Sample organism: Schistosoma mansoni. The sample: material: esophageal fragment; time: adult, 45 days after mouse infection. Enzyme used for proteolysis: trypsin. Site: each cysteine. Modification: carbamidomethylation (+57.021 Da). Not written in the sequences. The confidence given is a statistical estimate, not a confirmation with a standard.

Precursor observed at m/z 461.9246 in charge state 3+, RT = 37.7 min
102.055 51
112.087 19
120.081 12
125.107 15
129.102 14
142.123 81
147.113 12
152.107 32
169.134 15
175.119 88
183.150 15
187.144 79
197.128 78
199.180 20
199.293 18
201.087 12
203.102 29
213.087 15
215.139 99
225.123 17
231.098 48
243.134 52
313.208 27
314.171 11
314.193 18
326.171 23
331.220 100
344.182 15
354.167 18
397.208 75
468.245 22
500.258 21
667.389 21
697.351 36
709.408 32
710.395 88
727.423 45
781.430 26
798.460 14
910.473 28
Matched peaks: imm. E (102.055), imm. R-NH3 (112.087), y1 (175.119), a2 (187.144), b2-H2O (197.128), int(EA) (201.087), int(TE-CO) (203.102), int(TE-H2O) (213.087), b2 (215.139), int(EL-H2O) (225.123), int(TE) (231.098), int(EL) (243.134), y2-H2O (313.208), int(LEA) (314.171), y2-NH3 (314.193), b3-H2O (326.171), y2 (331.220), b3 (344.182), int(PLAD) (397.208), y4-NH3 (500.258), y6-H2O (709.408), y6-NH3 (710.395), y6 (727.423), y7-NH3 (781.430), y7 (798.460), y8-NH3 (910.473)
Proposed peptide: LTELEAPLADRR
Estimated probability: 99%
PTMs: none | Calculated monoisotopic mass: 1382.7518 Da | Intensity explained: 77% | Cleavages seen: 6 of 11 | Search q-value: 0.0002 | Protein: Spectrin beta chain (A0A3Q0KNV9)